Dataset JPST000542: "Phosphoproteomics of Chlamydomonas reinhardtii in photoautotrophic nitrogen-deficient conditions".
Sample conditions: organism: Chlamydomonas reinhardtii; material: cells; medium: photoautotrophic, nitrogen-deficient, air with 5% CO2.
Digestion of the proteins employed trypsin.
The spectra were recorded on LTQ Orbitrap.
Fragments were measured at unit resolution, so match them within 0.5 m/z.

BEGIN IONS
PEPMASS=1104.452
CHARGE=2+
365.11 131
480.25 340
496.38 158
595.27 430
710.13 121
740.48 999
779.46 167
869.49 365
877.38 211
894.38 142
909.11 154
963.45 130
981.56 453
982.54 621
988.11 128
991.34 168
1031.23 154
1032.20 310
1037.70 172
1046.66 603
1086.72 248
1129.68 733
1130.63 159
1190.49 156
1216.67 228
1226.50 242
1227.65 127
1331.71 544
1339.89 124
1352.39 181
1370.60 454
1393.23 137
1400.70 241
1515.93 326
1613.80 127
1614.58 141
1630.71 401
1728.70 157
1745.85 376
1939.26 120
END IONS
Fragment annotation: y3 365.11, y4 480.25, b4 496.38, y5 595.27, b6 740.48, y7-H3PO4 779.46, b7 869.49, y7 877.38, y8-H3PO4 894.38, b16-H3PO4++ 909.11, y9-H3PO4 981.56, b8 982.54, b9 1129.68, b9 M+1 1130.63, b10 1216.67, y10 1226.50, y10 M+1 1227.65, b11 1331.71, y12-H3PO4 1370.60, b12-H3PO4 1400.70, b13 1613.80, y14-H3PO4 1614.58, b14-H3PO4 1630.71, b14 1728.70, b15-H3PO4 1745.85
Ranked matches:
1. RLPEEDELFSDS[Phospho]DDDAFK [near certain, 99%]
Calculated monoisotopic mass: 2206.8944 Da; Cleavages seen: 10 of 17; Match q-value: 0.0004; Order not fixed by the main ion series: R1-E4, E5-D6, S12-D13, A16-K18